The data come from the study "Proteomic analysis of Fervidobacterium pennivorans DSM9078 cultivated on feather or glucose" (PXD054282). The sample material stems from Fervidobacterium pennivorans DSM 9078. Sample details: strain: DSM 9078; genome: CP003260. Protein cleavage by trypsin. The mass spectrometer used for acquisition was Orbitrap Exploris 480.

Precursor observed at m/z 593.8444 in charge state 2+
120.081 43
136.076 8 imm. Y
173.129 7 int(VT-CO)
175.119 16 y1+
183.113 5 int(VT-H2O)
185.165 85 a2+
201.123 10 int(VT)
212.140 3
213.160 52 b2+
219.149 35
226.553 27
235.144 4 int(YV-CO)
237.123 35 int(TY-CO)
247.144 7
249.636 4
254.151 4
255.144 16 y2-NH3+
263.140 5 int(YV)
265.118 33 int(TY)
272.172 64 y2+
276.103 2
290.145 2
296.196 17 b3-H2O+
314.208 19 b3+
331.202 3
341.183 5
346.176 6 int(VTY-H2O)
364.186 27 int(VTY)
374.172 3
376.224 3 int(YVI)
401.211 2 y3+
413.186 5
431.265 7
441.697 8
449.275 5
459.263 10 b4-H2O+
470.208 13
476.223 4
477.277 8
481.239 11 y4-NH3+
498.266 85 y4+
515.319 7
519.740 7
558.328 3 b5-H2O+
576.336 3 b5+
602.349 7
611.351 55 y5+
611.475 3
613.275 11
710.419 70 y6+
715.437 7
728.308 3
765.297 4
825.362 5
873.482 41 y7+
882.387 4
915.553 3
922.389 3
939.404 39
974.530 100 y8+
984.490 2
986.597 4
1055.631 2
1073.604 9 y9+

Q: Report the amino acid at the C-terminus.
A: R (arginine).

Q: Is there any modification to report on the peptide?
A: No, none to report.

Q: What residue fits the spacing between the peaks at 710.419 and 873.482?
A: The interval measures 163.063 and matches tyrosine (Y), residue mass 163.063.

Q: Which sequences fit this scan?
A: LVTYVIPEPR
How sure: 0.99

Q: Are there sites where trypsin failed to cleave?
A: No.

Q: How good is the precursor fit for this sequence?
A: Theoretical m/z 593.8452; mass error -1.3 ppm.

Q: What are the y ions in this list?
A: y1, y2, y3, y4, y5, y6, y7, y8 and y9.